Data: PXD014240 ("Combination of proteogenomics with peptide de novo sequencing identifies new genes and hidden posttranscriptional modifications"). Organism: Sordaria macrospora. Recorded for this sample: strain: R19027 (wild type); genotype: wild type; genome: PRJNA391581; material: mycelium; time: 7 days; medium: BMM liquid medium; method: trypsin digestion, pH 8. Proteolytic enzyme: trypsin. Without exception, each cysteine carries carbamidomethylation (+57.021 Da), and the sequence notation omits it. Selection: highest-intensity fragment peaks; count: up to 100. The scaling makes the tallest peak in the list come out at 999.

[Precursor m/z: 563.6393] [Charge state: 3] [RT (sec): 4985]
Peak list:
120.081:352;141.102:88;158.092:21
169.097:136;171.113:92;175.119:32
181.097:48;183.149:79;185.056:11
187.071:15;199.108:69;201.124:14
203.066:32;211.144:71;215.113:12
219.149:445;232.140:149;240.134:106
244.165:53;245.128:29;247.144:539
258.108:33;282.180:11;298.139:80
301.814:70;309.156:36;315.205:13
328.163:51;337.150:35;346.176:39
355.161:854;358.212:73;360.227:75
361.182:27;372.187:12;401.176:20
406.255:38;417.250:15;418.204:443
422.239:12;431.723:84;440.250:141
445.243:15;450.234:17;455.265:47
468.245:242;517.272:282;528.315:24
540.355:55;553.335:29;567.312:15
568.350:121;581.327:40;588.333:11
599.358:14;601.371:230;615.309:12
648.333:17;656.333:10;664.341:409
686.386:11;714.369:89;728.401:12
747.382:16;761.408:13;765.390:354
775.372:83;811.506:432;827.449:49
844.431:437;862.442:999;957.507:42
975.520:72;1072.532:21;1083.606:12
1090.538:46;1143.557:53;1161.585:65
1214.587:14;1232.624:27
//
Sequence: VFLPAADIPTFVGEGR
Confidence in the match: 99%
Intensity explained: 78% | Backbone bonds with an ion: 14 of 15 | Protein's organism: Sordaria macrospora | Precursor neutral mass: 1687.896 Da | Termini: one end was not made by the enzyme
Assignments:
y1: 175.119
y2: 232.140
y3: 361.182
y3++: 181.097
y4: 418.204
y5: 517.272
y6: 664.341
y7: 765.390
y8: 862.442
y8++: 431.723
y9: 975.520
y10: 1090.538
y11: 1161.585
y12: 1232.624
b2: 247.144
b3: 360.227
b5: 528.315
b6: 599.358
y1-NH3: 158.092
y2-NH3: 215.113
y4-NH3: 401.176
y7-H2O: 747.382
y8-H2O: 844.431
y9-H2O: 957.507
y10-H2O: 1072.532
y13-H2O++: 656.333
a2: 219.149
int PA-CO: 141.102
int PA: 169.097
int PT-CO: 171.113
int LP-CO: 183.149
int AD: 187.071
int PT: 199.108
int LP: 211.144
int PAA: 240.134
int AAD: 258.108
int LPA: 282.180
int PTF-H2O: 328.163
int PTF: 346.176
int PAAD: 355.161
int FLP: 358.212
int PTFV: 445.243
int PAADI: 468.245
Imm-F: 120.081